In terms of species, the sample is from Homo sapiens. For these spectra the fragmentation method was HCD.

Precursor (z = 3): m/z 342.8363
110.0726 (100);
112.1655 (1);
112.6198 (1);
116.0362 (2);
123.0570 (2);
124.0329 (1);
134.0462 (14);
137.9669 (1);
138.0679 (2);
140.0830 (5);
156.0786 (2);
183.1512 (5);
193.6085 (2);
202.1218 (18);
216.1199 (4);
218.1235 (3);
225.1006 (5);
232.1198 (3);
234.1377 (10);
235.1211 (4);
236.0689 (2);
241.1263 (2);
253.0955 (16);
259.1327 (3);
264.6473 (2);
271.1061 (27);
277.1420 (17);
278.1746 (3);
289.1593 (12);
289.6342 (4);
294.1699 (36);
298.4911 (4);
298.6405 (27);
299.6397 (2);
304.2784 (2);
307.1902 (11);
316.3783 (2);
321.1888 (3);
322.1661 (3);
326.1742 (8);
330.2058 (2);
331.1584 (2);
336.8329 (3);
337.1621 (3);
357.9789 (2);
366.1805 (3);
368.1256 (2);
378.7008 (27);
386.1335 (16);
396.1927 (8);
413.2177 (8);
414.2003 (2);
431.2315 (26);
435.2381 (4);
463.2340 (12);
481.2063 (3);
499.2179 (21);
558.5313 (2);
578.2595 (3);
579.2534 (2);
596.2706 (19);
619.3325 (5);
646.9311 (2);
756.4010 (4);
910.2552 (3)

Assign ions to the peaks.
{"y1": 134.0462, "y2": 271.1061, "y3": 386.1335, "y4": 499.2179, "y5": 596.2706, "y5++": 298.6405, "b2": 294.1699, "b3": 431.2315, "b3++": 216.1199, "b4++": 264.6473, "b5++": 321.1888, "b6": 756.4010, "b6++": 378.7008, "y1-H2O": 116.0362, "y2-H2O": 253.0955, "y3-H2O": 368.1256, "y4-H2O": 481.2063, "y5-H2O": 578.2595, "y5-H2O++": 289.6342, "b2-NH3": 277.1420, "b3-H2O": 413.2177, "b3-NH3": 414.2003, "p-H2O+++": 336.8329, "p-NH3+++": 337.1621, "int. HP": 235.1211, "int. PLD": 326.1742, "int. LDH": 366.1805, "int. HPLD": 463.2340, "imm(H)": 110.0726}

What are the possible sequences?
#1 HRHPLDHD (confidence 0.99)